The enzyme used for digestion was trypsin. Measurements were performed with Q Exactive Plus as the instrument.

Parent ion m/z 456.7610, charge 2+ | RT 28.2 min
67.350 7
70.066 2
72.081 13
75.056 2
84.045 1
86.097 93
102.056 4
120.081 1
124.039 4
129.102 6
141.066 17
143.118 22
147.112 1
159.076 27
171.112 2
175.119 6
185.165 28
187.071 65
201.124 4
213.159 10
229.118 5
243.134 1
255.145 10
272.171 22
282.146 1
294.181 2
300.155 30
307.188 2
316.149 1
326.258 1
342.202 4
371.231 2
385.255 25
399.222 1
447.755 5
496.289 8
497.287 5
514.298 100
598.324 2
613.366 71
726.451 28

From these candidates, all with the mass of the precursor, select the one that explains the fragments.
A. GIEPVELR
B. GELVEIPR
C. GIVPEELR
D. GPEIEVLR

B, i.e. GELVEIPR.

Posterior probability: 99%
Assignments:
  175.119 y1
  272.171 y2
  385.255 y3
  514.298 y4
  613.366 y5
  307.188 y5(2+)
  726.451 y6
  187.071 b2
  300.155 b3
  399.222 b4
  255.145 y2-NH3
  496.289 y4-H2O
  282.146 b3-H2O
  159.076 a2
  371.231 a4
  447.755 p-H2O(2+)
  185.165 internal LV-CO
  201.124 internal VE-CO
  213.159 internal LV
  229.118 internal VE
  243.134 internal EL
  342.202 internal ELV
  70.066 P immonium
  72.081 V immonium
  84.045 E-H2O immonium
  86.097 L/I immonium
  102.056 E immonium